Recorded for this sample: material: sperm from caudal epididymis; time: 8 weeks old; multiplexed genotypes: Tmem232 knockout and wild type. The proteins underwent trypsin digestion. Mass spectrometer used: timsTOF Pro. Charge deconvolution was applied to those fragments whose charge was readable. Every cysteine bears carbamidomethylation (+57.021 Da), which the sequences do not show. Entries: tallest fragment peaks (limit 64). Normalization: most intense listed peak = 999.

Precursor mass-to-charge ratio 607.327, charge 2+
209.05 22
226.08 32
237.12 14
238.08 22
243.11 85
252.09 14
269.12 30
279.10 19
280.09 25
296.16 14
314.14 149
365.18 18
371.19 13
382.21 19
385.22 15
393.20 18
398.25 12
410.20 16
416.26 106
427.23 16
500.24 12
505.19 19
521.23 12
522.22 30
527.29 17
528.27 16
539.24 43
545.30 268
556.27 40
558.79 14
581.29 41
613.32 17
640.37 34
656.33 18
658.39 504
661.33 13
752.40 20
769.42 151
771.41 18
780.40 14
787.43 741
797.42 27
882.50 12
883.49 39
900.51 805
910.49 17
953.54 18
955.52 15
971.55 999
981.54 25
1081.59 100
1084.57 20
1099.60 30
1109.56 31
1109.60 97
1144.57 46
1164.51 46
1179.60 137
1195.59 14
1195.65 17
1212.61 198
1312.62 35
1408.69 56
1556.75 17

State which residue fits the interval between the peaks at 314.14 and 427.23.
It works out to 113.09, which fits leucine or isoleucine (L/I) (residue mass 113.08).

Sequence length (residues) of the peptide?
Length: 10 residues.

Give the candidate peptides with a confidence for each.
NQALELEQLR
P(correct): 0.99
Next best: none

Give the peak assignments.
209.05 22 n/a
226.08 32 b2-NH3
237.12 14 n/a
238.08 22 n/a
243.11 85 b2
252.09 14 n/a
269.12 30 n/a
279.10 19 n/a
280.09 25 n/a
296.16 14 n/a
314.14 149 b3
365.18 18 n/a
371.19 13 int(LEQ)
382.21 19 n/a
385.22 15 y6-H2O++
393.20 18 n/a
398.25 12 n/a
410.20 16 b4-NH3
416.26 106 y3
427.23 16 b4
500.24 12 int(ELEQ)
505.19 19 n/a
521.23 12 n/a
522.22 30 n/a
527.29 17 y4-H2O
528.27 16 y4-NH3
539.24 43 b5-NH3
545.30 268 y4
556.27 40 b5
558.79 14 n/a
581.29 41 n/a
613.32 17 n/a
640.37 34 y5-H2O
656.33 18 n/a
658.39 504 y5
661.33 13 n/a
752.40 20 n/a
769.42 151 y6-H2O
771.41 18 n/a
780.40 14 b7-H2O
787.43 741 y6
797.42 27 n/a
882.50 12 y7-H2O
883.49 39 y7-NH3
900.51 805 y7
910.49 17 n/a
953.54 18 y8-H2O
955.52 15 n/a
971.55 999 y8
981.54 25 n/a
1081.59 100 y9-H2O
1084.57 20 n/a
1099.60 30 y9
1109.56 31 n/a
1109.60 97 n/a
1144.57 46 n/a
1164.51 46 n/a
1179.60 137 n/a
1195.59 14 n/a
1195.65 17 n/a
1212.61 198 n/a
1312.62 35 n/a
1408.69 56 n/a
1556.75 17 n/a

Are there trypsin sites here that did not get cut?
The peptide contains none.